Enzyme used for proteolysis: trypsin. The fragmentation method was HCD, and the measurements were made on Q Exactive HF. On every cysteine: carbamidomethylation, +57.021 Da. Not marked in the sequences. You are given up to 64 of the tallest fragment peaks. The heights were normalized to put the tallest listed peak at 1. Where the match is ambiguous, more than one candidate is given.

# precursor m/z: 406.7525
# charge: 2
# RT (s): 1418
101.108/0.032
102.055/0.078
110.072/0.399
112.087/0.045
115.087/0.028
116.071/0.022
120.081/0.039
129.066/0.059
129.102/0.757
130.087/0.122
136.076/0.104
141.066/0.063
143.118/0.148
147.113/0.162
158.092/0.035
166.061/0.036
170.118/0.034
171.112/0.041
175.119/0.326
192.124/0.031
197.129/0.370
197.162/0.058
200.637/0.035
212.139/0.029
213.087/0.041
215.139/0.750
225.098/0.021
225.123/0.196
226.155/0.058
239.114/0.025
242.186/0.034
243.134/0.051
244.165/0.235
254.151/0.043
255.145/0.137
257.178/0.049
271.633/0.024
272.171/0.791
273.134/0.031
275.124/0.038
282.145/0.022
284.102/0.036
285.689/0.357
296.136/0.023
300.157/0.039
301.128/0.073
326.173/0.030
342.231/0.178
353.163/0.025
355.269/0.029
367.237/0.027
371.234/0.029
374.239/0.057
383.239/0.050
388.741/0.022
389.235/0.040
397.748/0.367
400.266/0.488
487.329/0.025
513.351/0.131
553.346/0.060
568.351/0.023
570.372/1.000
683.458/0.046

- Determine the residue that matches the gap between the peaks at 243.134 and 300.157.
  The two peaks differ by 57.023; this matches glycine (G), residue mass 57.021.

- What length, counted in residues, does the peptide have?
  Residue count: 7.

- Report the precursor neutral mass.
  From (m/z − 1.00728) × 2 we get 811.490 Da.

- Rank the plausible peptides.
  ELGLKPR
Posterior probability: 0.99

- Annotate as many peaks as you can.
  {"Imm-K": 101.108, "a1": 102.055, "Imm-R-17": 112.087, "LG-28 internal": 143.118, "y1-17": 158.092, "LG internal": 171.112, "y1": 175.119, "a2": 215.139, "b2-18": 225.123, "KP internal": 226.155, "LK internal": 242.186, "b2": 243.134, "y2-17": 255.145, "y4^2": 257.178, "y2": 272.171, "b3-18": 282.145, "y5^2": 285.689, "b3": 300.157, "y6^2": 342.231, "y3-17": 383.239, "parent-18^2": 397.748, "y3": 400.266, "y4": 513.351, "y5-17": 553.346, "y5": 570.372, "y6": 683.458}

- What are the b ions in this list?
  b2 and b3.